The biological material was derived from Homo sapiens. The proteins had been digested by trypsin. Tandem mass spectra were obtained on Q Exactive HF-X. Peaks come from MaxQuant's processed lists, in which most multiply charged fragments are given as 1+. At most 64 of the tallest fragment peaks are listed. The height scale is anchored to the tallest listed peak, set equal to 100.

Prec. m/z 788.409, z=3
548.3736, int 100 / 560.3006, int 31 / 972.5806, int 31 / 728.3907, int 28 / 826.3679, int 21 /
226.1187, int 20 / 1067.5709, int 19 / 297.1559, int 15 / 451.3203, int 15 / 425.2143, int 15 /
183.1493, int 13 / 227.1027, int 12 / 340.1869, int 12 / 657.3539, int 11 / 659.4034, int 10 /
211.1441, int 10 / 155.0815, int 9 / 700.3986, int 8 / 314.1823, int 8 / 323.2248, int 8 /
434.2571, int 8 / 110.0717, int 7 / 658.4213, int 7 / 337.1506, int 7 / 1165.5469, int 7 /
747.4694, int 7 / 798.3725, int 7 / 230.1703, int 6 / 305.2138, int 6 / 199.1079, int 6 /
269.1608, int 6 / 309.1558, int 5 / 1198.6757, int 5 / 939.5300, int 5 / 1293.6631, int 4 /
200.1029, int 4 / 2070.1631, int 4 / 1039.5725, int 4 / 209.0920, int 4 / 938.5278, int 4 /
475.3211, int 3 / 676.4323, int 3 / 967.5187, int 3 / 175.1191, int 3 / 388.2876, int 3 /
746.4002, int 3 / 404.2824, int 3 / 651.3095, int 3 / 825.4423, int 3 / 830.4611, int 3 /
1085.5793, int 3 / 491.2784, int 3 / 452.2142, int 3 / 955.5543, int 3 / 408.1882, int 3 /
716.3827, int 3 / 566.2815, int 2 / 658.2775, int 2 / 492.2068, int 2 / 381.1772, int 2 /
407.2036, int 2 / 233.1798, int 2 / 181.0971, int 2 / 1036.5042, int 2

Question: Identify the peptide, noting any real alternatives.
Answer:
  (+304.21)-EGS(+79.97)PAPLEPEPGAAQPK(+304.21) (99%)

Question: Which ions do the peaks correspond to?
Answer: 155.0815 [int(PG)], 183.1493 [int(PL-CO)], 199.1079 [int(EP-CO)], 200.1029 [int(AQ)], 209.0920 [int(EP-H2O)], 211.1441 [int(PL)], 226.1187 [int(QP)], 227.1027 [int(EP)], 297.1559 [int(AQP)], 305.2138 [tag ion], 340.1869 [int(PLE)], 381.1772 [int(PEPG)], 425.2143 [int(PGAAQ)], 434.2571 [b1], 451.3203 [y1], 452.2142 [int(PEPGA)], 491.2784 [b2], 548.3736 [y2], 560.3006 [b3-H3PO4], 566.2815 [int(PLEPE)], 657.3539 [b4-H3PO4], 658.2775 [b3], 658.4213 [y3-H2O], 659.4034 [y3-NH3], 676.4323 [y3], 728.3907 [b5-H3PO4], 747.4694 [y4], 798.3725 [a5], 825.4423 [b6-H3PO4], 826.3679 [b5], 938.5278 [b7-H3PO4], 955.5543 [y7-NH3], 972.5806 [y7], 1036.5042 [b7], 1067.5709 [b8-H3PO4], 1165.5469 [b8], 1198.6757 [y9], 1293.6631 [b10-H3PO4]

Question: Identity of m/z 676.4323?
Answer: That peak, m/z 676.4323, is y3: the last 3 residues (QPK), charge 1+.